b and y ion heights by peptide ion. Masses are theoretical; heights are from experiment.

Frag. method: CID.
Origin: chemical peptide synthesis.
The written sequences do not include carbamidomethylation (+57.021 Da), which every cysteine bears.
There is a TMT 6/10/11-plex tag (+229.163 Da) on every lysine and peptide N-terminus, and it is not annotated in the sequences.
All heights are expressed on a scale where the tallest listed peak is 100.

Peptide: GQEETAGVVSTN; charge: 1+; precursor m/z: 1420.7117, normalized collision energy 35
415.250 1 b2
544.293 11 b3
673.335 21 b4
774.383 20 b5
845.420 35 b6
902.442 41 b7
1001.510 97 b8
1100.578 100 b9
1187.611 24 b10
1288.658 14 b11

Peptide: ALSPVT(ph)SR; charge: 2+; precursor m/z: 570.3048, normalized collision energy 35
175.119 12 y1
262.151 100 y2
301.207 6 b1
363.663 1 y6 2+
414.291 19 b2
443.165 4 y3
501.323 21 b3
542.233 19 y4
598.376 5 b4
639.286 10 y5
697.445 14 b5
726.318 16 y6
839.402 5 y7
965.491 7 b7

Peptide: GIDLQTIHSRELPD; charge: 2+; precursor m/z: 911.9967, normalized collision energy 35
287.192 3 b1
400.276 5 b2
515.303 53 b3
554.322 3 b8 2+
597.838 4 b9 2+
598.307 4 y10 2+
628.387 8 b4
629.325 8 y5
654.849 9 y11 2+
675.888 12 b10 2+
712.362 2 y12 2+
716.357 17 y6
740.409 35 b11 2+
756.445 15 b5
768.904 2 y13 2+
796.952 100 b12 2+
845.478 15 b13 2+
853.416 26 y7
857.493 21 b6
966.500 8 y8
970.577 9 b7
1067.548 9 y9
1107.636 8 b8
1194.668 5 b9
1195.607 7 y10
1308.691 35 y11
1423.718 5 y12
1479.812 3 b11
1536.802 1 y13
1592.896 3 b12

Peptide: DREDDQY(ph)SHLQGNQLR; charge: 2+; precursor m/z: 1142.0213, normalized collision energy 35
345.197 7 b1
416.262 2 y3
501.298 8 b2
530.305 2 y4
587.326 9 y5
630.341 8 b3
648.298 4 y10 2+
715.385 9 y6
728.291 11 b9 2+
745.368 68 b4
827.354 2 y13 2+
828.469 7 y7
860.395 100 b5
965.528 13 y8
969.926 48 y15 2+
988.453 5 b6
998.423 2 b14 2+
1052.560 7 y9
1054.965 11 b15 2+
1231.483 4 b7
1295.589 3 y10
1318.515 2 b8
1423.648 17 y11
1455.574 4 b9
1538.675 43 y12
1568.658 3 b10
1653.702 4 y13
1696.717 4 b11
1867.781 1 b13
1938.845 5 y15
1995.839 2 b14

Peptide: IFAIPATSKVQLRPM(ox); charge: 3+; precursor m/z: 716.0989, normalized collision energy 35
343.254 33 b1
490.323 33 b2
561.360 50 b3
660.350 17 y5
674.444 100 b4
688.400 17 y10 2+
736.926 67 y11 2+
743.974 33 b10 2+
793.469 17 y12 2+
808.003 17 b11 2+
828.987 33 y13 2+
864.545 33 b12 2+
902.521 50 y14 2+

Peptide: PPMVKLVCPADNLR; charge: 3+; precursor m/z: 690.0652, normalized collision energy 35
288.203 2 y2
343.185 4 y6 2+
402.246 39 y3
423.200 4 y7 2+
472.735 4 y8 2+
506.325 25 b5 2+
517.273 3 y4
529.277 2 y9 2+
555.316 5 b3
562.867 41 b6 2+
588.310 3 y5
612.401 55 b7 2+
654.385 7 b4
685.363 2 y6
692.416 5 b8 2+
707.906 12 y10 2+
740.943 1 b9 2+
757.440 7 y11 2+
776.461 7 b10 2+
822.960 5 y12 2+
833.975 100 b11 2+
845.393 32 y7
871.486 37 y13 2+
890.996 18 b12 2+
944.462 12 y8
947.538 25 b13 2+
1011.643 1 b5
1057.546 7 y9
1124.727 2 b6
1223.795 5 b7

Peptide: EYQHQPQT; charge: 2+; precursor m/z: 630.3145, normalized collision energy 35
248.124 7 y2
345.177 96 y3
359.213 2 b1
394.200 5 b4 2+
451.212 1 y7 2+
458.230 13 b5 2+
473.235 8 y4
506.756 4 b6 2+
522.276 8 b2
570.785 93 b7 2+
610.294 9 y5
650.335 7 b3
787.394 23 b4
901.416 1 y7
915.452 100 b5